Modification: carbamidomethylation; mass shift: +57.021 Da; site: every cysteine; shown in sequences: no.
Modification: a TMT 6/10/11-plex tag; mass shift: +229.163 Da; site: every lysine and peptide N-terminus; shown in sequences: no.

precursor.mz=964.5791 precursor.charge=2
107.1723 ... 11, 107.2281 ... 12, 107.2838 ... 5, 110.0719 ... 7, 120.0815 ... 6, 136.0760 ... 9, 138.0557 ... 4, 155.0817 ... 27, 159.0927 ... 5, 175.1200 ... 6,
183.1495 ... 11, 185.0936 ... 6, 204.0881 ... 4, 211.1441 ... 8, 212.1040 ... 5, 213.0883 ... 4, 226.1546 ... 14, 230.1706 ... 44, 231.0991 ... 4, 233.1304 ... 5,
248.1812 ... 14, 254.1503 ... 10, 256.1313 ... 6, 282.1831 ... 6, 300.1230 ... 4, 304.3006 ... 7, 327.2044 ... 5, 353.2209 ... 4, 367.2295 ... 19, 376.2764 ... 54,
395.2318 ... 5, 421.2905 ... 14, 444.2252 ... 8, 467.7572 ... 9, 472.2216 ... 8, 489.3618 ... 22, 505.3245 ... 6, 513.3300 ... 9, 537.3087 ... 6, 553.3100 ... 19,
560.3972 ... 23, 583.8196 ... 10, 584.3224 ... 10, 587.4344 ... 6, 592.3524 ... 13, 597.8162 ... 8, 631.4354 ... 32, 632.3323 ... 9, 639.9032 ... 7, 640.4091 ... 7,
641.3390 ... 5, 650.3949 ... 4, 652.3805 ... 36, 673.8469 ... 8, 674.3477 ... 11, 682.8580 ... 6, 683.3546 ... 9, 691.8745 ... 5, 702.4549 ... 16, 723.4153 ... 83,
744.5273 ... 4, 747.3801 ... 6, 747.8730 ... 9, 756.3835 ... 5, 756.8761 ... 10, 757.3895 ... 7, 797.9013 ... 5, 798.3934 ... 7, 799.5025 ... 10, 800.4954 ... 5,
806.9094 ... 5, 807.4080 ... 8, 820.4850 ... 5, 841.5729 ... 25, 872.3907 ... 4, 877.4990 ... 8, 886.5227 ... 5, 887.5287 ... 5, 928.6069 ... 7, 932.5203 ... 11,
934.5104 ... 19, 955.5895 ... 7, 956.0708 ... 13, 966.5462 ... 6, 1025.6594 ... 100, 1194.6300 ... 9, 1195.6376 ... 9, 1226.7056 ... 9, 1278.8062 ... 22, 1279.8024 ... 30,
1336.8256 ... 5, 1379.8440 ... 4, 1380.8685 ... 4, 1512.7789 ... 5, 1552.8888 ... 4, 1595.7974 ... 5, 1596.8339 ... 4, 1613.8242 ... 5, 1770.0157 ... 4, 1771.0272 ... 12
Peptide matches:
#1 KDFINFISEK (highly likely)
Modified residues: only the fixed ones; Elemental formula: C82[13C]12H149N16[15N]3O23; Protein: Thioredoxin-related transmembrane protein 1 (Tmx1, A0A8I6A1Z5); Species: Rattus norvegicus
Fragment ions: 376.2764 = y1, 230.1706 = intact tag, 702.4549 = b2, 592.3524 = y3, 956.0708 = parent-17^2+, 1226.7056 = y8, 955.5895 = parent-18^2+, 120.0815 = immonium F, 587.4344 = b1, 966.5462 = y6, 505.3245 = y2, 1336.8256 = b7, 1552.8888 = b9
Likely co-fragmented peptide: HWVAPGGPYSTETPGVPSPIAALK [z=3] - 489.3618 = y2, 553.3100 = b2, 560.3972 = y3, 631.4354 = y4, 652.3805 = b3, 723.4153 = b4, 744.5273 = y5, 841.5729 = y6, 877.4990 = b6, 928.6069 = y7, 934.5104 = b7, 1025.6594 = y8, 1194.6300 = b9, 1278.8062 = y11

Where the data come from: Organism(s): Rattus norvegicus. Experimental condition: material: adenohypophysis; multiplexed conditions: negative control and GnRH (gonadorelin) treated. Proteolytic enzyme: trypsin. Peptides were fragmented with HCD and the spectra were recorded on Q Exactive HF.